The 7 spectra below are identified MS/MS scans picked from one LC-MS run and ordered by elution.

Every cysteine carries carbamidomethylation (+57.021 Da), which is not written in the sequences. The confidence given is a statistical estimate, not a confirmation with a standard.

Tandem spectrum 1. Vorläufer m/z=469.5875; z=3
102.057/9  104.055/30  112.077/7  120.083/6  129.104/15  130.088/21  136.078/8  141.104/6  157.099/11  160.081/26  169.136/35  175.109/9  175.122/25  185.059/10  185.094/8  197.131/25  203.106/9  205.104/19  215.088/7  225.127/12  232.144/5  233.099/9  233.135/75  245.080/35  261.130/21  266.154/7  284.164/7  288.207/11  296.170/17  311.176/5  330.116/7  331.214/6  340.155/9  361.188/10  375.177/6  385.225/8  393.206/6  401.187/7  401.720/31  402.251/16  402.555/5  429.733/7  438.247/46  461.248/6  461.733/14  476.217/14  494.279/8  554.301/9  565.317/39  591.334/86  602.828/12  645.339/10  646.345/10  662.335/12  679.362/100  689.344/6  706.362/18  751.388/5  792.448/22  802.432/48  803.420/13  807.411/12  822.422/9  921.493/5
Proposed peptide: TTPSVVAFKDGER
Confidence: 0.90
Alternatives: -
Peaks accounted for:
mz,ion
175.122,y_1
361.188,y_3
476.217,y_4
751.388,y_6
822.422,y_7
921.493,y_8
461.248,y_8++
554.301,y_10++
602.828,y_11++
203.106,b_2
185.094,b_2-H2O
175.109,a_2
102.057,E immonium
120.083,F immonium
Probably mixed in: M[Oxidation]LNYNIR (2+, m/z 470.25): b_2 261.130, y_2 288.207, b_3 375.177, y_3 402.251, y_4 565.317, y_5 679.362, y_6 792.448

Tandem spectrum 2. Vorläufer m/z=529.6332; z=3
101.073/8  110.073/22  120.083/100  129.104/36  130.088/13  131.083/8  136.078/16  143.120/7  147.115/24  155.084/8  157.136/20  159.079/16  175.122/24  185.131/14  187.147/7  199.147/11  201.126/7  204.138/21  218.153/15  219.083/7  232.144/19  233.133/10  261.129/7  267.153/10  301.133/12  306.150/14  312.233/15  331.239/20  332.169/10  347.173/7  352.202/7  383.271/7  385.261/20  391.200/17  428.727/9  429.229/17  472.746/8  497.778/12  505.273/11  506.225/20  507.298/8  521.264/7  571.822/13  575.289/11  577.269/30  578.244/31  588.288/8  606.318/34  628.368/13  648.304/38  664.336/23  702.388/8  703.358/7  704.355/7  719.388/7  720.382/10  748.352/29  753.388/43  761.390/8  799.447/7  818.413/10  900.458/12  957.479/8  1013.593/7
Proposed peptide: LAM[Oxidation]IETLDNGKPIR
Confidence: 0.90
Alternatives: -
Peaks accounted for:
mz,ion
175.122,y_1
385.261,y_3
799.447,y_7
1013.593,y_9
507.298,y_9++
571.822,y_10++
628.368,y_11++
185.131,b_2
332.169,b_3
157.136,a_2

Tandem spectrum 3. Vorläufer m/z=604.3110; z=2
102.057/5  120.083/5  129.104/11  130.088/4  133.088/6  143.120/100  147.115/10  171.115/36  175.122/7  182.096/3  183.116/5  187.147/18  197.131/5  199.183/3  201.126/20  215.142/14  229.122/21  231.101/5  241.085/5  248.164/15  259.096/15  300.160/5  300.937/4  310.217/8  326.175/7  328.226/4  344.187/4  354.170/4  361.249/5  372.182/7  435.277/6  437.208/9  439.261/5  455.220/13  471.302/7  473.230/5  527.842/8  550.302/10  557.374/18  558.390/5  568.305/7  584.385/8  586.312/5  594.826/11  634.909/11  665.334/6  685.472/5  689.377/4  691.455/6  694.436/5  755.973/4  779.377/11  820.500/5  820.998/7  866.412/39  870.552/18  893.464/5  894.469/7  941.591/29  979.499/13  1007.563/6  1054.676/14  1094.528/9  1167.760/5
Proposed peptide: LDISNDDFIR
Confidence: 0.99
Alternatives: -
Peaks accounted for:
mz,ion
175.122,y_1
435.277,y_3
550.302,y_4
665.334,y_5
779.377,y_6
866.412,y_7
979.499,y_8
1094.528,y_9
229.122,b_2
201.126,a_2
120.083,F immonium
Probably mixed in: AVEELTLIAGQKPVITK (3+, m/z 604.04): y_1 147.115, b_2 171.115, y_2 248.164, b_3 300.160, y_3 361.249, y_5 557.374, y_6 685.472, y_8 870.552, y_9 941.591, y_10 1054.676, y_11 1167.760

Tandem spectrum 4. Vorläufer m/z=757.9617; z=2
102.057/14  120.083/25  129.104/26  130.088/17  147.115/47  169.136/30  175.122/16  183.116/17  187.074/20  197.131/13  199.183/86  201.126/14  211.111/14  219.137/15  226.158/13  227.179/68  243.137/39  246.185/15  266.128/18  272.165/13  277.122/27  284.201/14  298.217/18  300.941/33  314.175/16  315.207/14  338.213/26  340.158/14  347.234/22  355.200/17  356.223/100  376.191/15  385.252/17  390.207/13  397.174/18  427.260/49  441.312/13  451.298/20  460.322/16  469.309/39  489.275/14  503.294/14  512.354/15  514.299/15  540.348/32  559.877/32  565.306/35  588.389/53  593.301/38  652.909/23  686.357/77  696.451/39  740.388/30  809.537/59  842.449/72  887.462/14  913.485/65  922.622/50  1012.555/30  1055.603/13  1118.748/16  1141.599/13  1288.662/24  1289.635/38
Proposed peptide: [Gln->pyro-Glu]-QVEGPVILHVLTVK
Confidence: 0.99
Alternatives: -
Peaks accounted for:
mz,ion
147.115,y_1
246.185,y_2
347.234,y_3
460.322,y_4
696.451,y_6
809.537,y_7
922.622,y_8
1118.748,y_10
559.877,y_10++
588.389,y_11++
652.909,y_12++
211.111,b_2
340.158,b_3
397.174,b_4
593.301,b_6
1055.603,b_10
129.104,y_1-H2O
130.088,y_1-NH3
183.116,a_2
565.306,a_6
102.057,E immonium

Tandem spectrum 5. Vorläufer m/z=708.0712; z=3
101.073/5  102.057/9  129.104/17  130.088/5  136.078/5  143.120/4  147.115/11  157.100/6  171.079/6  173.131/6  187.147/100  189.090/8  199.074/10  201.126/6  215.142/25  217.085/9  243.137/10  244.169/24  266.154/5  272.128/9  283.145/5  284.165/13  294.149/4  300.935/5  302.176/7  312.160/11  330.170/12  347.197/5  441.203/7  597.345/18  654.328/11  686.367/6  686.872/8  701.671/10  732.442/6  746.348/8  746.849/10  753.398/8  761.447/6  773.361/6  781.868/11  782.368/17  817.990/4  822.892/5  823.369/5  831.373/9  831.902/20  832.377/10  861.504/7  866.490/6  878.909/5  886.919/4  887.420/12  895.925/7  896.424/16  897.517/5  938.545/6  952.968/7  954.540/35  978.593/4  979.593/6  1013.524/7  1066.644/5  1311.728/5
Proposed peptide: TIDASLAAEALKDIIPNAAPK
Confidence: 0.99
Alternatives: -
Peaks accounted for:
mz,ion
147.115,y_1
244.169,y_2
597.345,y_6
938.545,y_9
1066.644,y_10
761.447,y_15++
817.990,y_16++
861.504,y_17++
954.540,y_19++
215.142,b_2
330.170,b_3
129.104,y_1-H2O
130.088,y_1-NH3
312.160,b_3-H2O
187.147,a_2
302.176,a_3
173.131,internal-SL-CO
201.126,internal-SL
272.128,internal-AAE
283.145,internal-PNA
102.057,E immonium

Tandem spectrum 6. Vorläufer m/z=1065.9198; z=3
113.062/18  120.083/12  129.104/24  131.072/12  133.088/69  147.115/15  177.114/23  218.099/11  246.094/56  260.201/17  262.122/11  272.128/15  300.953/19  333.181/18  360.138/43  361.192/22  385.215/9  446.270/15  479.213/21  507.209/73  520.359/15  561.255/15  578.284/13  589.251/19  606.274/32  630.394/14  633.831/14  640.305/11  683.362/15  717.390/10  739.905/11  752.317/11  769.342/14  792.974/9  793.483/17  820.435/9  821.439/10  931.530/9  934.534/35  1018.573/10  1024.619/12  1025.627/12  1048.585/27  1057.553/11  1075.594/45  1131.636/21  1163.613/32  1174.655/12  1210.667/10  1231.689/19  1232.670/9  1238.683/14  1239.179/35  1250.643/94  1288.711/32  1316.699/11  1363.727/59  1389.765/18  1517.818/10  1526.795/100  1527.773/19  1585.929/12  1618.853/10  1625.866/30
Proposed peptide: LEANGLKPEQGEVLVTGATGGVGSMAVALLADK
Confidence: 0.90
Alternatives: -
Peaks accounted for:
mz,ion
147.115,y_1
333.181,y_3
446.270,y_4
630.394,y_6
931.530,y_9
1018.573,y_10
1075.594,y_11
1174.655,y_12
1231.689,y_13
1288.711,y_14
1389.765,y_15
1517.818,y_17
1618.853,y_18
633.831,b_12++
683.362,b_13++
739.905,b_14++
129.104,y_1-H2O

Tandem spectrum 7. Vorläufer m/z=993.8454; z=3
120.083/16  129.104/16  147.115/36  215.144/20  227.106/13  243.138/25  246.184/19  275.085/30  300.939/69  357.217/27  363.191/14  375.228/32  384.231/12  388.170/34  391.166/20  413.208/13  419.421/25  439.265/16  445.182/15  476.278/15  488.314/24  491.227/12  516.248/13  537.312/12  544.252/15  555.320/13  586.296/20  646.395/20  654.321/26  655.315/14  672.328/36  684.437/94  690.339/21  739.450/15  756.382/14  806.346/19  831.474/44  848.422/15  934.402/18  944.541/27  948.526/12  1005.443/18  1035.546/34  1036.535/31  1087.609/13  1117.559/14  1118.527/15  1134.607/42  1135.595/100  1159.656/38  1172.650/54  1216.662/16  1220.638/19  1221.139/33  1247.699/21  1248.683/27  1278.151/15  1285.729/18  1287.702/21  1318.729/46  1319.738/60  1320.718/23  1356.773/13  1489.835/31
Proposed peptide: IESTTGTPAM[Oxidation]EVFDQAINNIM[Oxidation]PVLEVK
Confidence: 0.99
Alternatives: -
Peaks accounted for:
mz,ion
147.115,y_1
246.184,y_2
375.228,y_3
488.314,y_4
684.437,y_6
831.474,y_7
1172.650,y_10
1285.729,y_11
1356.773,y_12
243.138,b_2
690.339,b_7
129.104,y_1-H2O
357.217,y_3-H2O
413.208,b_4-H2O
672.328,b_7-H2O
215.144,a_2
391.166,internal-FDQ
445.182,internal-PAM[Oxidation]E
544.252,internal-PAM[Oxidation]EV
120.083,F immonium

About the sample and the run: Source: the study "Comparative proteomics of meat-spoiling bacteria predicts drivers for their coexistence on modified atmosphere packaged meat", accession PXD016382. Sample conditions: material: bacterial cells; medium: meat simulation medium; time: exponential growth phase. The protein sample was treated with trypsin for digestion. Instrument: Q Exactive HF-X (fragmentation by HCD).